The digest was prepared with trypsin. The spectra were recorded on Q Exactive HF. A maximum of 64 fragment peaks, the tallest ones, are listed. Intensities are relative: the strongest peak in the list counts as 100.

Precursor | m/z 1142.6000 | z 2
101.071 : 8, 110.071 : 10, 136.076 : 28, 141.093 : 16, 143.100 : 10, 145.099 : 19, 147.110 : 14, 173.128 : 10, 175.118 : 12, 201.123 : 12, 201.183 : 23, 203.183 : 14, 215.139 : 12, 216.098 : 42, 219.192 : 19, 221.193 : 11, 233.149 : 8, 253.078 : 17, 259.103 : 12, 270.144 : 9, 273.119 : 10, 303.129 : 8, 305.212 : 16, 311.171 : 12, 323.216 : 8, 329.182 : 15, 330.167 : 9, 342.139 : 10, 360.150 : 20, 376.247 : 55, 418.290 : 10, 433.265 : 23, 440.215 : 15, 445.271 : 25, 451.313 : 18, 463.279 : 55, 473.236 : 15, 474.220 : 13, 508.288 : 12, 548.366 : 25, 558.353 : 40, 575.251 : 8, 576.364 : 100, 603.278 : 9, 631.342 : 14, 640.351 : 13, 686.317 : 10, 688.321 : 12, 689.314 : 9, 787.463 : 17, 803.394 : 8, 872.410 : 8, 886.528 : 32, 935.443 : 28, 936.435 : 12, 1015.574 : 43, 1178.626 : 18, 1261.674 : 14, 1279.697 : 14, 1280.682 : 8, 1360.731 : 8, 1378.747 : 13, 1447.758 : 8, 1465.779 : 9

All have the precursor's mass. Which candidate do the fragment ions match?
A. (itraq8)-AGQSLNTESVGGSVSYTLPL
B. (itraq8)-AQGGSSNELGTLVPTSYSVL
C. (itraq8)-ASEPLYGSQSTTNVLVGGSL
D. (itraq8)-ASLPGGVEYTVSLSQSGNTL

D - (itraq8)-ASLPGGVEYTVSLSQSGNTL. Matching b and y ions: 2 for A, 2 for B, 2 for C and 11 for D.

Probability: 99%
Ion assignments: [(101.071, "imm. Q"), (136.076, "imm. Y"), (173.128, "internal SL-28"), (201.123, "internal SL"), (215.139, "y2-18"), (216.098, "internal SQ"), (233.149, "y2"), (259.103, "internal SGN"), (273.119, "internal QSG"), (303.129, "internal SQS"), (305.212, "tag ion"), (311.171, "internal PGGV"), (329.182, "y3-18"), (330.167, "y3-17"), (360.150, "internal SQSG"), (376.247, "b1"), (440.215, "internal PGGVE"), (445.271, "b2-18"), (463.279, "b2"), (473.236, "y5-18"), (474.220, "y5-17"), (548.366, "a3"), (558.353, "b3-18"), (576.364, "b3"), (603.278, "internal PGGVEY"), (688.321, "y7-18"), (689.314, "y7-17"), (787.463, "b6"), (886.528, "b7"), (1015.574, "b8"), (1178.626, "b9"), (1261.674, "b10-18"), (1279.697, "b10"), (1360.731, "b11-18"), (1378.747, "b11"), (1447.758, "b12-18"), (1465.779, "b12")]